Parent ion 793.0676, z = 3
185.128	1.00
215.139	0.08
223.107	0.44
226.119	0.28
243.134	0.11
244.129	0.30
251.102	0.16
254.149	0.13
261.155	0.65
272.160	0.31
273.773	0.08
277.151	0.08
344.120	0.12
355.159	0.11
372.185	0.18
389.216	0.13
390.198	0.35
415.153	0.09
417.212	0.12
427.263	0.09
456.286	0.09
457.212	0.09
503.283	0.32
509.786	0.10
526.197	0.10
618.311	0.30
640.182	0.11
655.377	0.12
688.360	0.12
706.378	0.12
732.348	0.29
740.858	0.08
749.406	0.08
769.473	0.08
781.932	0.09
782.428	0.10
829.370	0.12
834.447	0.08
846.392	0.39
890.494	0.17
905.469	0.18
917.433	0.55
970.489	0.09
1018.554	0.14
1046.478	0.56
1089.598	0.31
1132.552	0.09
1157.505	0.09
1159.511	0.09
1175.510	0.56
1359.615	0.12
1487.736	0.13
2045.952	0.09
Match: LASYLDKVQALEEANNDLENK
Confidence in the match: 99%
Modified residues: none
Formula: C102H165N27O38
Calculated monoisotopic mass: 2376.1809 Da
Share of listed intensity explained: 77%
Bonds covered: 15 of 20
Source protein: Keratin, type I cytoskeletal 9 (KRT9, P35527)
Measured neutral mass: 2376.181 Da
Annotation: b2 = 185.128, y2 = 261.155, y10 = 1175.510, y9 = 1046.478, y8 = 917.433, SY-CO internal = 223.107, y7 = 846.392, y3 = 390.198, y4 = 503.283, b10 = 1089.598, b3 = 272.160, y2-NH3 = 244.129, y5 = 618.311, y6 = 732.348, y3-H2O = 372.185, b8 = 890.494, SY internal = 251.102, b9 = 1018.554, b3-H2O = 254.149, y12 = 1359.615, b4-H2O = 417.212, y7-NH3 = 829.370, NND internal = 344.120, LE internal = 243.134, b9++ = 509.786, y20++ = 1132.552, KVQA internal = 427.263, y10-H2O = 1157.505, ANND internal = 415.153, LE-CO internal = 215.139

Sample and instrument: Origin (species): Homo sapiens. CSF 50 ul, RapigestSF denaturation, DTT reduction, IAM alkylation, overnight trypsin digestion, desalting; nanoLC (EASY-nLC 1000) Q Exactive Plus, 120 min gradient, DDA HCD. Recorded for this sample: material: cerebrospinal fluid. Digestion of the proteins employed trypsin. Processing: isotope clusters collapsed and converted to charge 1; other peaks left as measured.